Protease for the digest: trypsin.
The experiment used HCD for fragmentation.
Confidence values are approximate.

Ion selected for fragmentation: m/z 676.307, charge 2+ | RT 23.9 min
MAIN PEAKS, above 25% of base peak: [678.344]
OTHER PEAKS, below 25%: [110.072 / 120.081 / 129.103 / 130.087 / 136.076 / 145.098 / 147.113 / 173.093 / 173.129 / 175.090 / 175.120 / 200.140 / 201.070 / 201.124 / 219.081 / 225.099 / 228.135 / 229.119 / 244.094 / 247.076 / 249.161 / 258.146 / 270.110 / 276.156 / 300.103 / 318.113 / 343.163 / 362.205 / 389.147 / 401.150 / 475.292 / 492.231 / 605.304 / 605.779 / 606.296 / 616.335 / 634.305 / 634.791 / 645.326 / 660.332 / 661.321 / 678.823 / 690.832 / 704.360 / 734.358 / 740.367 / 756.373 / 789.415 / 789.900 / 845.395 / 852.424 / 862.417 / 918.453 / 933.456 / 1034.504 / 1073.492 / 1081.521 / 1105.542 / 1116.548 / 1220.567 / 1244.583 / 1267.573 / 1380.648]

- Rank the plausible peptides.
  MDATAQELSEEK (very high, 99%)

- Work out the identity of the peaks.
  129.10 is y1-H2O, 130.09 is y1-NH3, 147.11 is y1, 219.08 is a2, 247.08 is b2, 258.15 is y2-H2O, 276.16 is y2, 300.10 is b3-H2O, 318.11 is b3, 401.15 is b4-H2O, 492.23 is y4, 734.36 is y6, 845.40 is y7-NH3, 862.42 is y7, 933.46 is y8, 1034.50 is y9, 1105.54 is y10, 1220.57 is y11

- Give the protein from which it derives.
  Malate dehydrogenase (CFC21_006430, A0A9R1DBY9), residues 314 to 325; number of other genes with the same peptide: 3.

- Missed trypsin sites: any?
  Count: 0.

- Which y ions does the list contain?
  y1, y2, y4, y6, y7, y8, y9, y10 and y11.